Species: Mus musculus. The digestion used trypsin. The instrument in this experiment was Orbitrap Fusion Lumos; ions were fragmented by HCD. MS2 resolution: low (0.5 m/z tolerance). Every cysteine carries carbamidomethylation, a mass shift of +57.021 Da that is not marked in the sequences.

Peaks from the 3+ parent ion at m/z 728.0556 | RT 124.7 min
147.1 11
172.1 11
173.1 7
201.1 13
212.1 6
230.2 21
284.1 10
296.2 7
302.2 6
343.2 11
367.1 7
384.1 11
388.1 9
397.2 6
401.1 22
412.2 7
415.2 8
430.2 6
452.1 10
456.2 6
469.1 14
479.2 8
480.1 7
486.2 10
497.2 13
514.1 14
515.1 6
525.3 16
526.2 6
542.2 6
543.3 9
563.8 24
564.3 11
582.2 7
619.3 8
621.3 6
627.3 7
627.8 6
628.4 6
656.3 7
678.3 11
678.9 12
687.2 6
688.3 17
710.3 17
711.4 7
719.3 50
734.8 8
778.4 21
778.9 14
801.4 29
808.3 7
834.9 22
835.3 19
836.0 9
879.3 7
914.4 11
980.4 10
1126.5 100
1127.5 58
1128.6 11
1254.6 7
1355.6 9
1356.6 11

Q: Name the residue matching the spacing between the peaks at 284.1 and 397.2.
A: Between the peaks lies a gap of 113.1, matching leucine or isoleucine (L/I), for which the residue mass is 113.1.

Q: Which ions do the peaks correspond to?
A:
- 147.1: y1 +K
- 284.1: y2 +H
- 397.2: y3 +I
- 525.3: y4 +Q
- 688.3: y5 +Y
- 801.4: y6 +I
- 914.4: y7 +I
- 1126.5: y9 +PD
- 563.8: y9++
- 1254.6: y10 +Q
- 627.8: y10++
- 1355.6: y11 +T
- 678.3: y11++
- 734.8: y12++ +I
- 778.4: y13++ +S
- 834.9: y14++ +L
- 172.1: b2 +GN
- 201.1: b4++ +ND
- 514.1: b5 +I
- 627.3: b6 +L
- 384.1: b4-NH3
- 497.2: b5-NH3
- 486.2: a5
- 401.1: b4 or y6++
- 619.3: y10-NH3++ or y10-H2O++
- 515.1: b5 M+1
- 526.2: y4 M+1
- 1127.5: y9 M+1

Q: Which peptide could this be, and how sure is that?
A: GNNDILSITQPDIIYQIHK
Chance of being right: 0.99

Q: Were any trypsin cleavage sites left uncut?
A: No.

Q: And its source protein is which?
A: Methionine synthase (Mtr, A6H5Y3), residues 52 to 70.